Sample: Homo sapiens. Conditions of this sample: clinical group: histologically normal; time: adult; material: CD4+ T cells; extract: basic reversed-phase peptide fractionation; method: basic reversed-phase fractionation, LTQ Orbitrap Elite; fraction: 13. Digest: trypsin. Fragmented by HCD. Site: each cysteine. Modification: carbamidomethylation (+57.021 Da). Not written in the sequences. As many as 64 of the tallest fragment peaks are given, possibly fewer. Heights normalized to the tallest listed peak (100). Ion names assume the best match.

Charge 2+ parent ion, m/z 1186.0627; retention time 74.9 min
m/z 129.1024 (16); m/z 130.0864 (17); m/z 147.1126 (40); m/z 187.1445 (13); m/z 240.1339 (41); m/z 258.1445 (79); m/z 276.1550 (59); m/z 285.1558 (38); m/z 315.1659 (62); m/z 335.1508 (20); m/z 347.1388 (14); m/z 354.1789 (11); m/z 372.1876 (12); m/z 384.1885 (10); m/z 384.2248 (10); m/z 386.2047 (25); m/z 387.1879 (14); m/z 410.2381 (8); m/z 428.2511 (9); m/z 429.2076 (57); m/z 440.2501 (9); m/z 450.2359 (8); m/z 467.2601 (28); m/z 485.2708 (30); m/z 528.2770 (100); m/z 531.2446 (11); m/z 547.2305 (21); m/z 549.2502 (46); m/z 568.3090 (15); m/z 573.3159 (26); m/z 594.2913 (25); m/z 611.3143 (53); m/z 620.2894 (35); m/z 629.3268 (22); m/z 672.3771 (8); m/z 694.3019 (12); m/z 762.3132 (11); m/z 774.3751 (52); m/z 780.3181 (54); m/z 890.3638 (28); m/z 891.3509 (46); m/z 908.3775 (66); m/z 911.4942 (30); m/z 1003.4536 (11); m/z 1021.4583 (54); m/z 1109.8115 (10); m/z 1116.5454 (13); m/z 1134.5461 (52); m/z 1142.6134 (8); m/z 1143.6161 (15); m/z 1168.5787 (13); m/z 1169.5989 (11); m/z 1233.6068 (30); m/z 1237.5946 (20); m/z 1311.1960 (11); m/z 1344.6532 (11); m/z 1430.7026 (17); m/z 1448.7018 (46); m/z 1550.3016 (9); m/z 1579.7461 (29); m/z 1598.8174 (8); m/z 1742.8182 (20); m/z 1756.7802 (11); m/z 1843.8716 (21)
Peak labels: 129.1024 (y1-H2O); 130.0864 (y1-NH3); 147.1126 (y1); 240.1339 (b2-H2O); 258.1445 (b2); 276.1550 (y2); 285.1558 (int(LGN)); 315.1659 (b3); 347.1388 (int(MSQ)); 372.1876 (int(GNVT)); 384.2248 (int(LGNV)); 387.1879 (y3-H2O); 428.2511 (int(SQVL)); 429.2076 (b4); 528.2770 (b5); 531.2446 (y5-H2O); 549.2502 (y5); 611.3143 (b6-H2O); 620.2894 (y6); 629.3268 (b6); 762.3132 (y7-H2O); 774.3751 (b7-H2O); 780.3181 (y7); 890.3638 (y8-H2O); 891.3509 (y8-NH3); 908.3775 (y8); 1003.4536 (y9-H2O); 1021.4583 (y9); 1134.5461 (y10); 1233.6068 (y11); 1237.5946 (b11); 1344.6532 (y12-NH3); 1430.7026 (y13-H2O); 1448.7018 (y13); 1579.7461 (y14); 1742.8182 (y15); 1843.8716 (y16)
Possible peptides:
- (carb)-TLGNVTYMSQVLIQCAGSEEK: 0.99
Molecular formula: C99H163N27O36S2; Monoisotopic mass: 2370.1195 Da; Matched intensity: 76%; Backbone bonds with an ion: 16 of 20; Measured neutral mass: 2370.111 Da